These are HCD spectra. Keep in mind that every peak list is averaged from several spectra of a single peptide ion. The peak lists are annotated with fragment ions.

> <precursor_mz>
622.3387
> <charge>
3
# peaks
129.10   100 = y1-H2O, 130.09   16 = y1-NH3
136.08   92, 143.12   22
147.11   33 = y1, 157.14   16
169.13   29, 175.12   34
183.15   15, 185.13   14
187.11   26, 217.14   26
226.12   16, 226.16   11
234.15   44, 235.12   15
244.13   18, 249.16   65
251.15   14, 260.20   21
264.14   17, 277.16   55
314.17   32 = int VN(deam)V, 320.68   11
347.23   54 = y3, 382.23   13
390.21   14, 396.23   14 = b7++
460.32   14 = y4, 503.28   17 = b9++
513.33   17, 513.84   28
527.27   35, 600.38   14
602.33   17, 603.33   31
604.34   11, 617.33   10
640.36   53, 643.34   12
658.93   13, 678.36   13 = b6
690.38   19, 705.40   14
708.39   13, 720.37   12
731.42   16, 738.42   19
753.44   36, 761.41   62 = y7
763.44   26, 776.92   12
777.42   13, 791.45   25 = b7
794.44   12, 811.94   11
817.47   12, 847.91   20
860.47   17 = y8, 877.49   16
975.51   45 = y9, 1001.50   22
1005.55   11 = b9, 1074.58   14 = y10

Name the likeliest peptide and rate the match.
VKHPSEIVN(deam)VGDEITVK
Probability: 99%
Alternatives: none found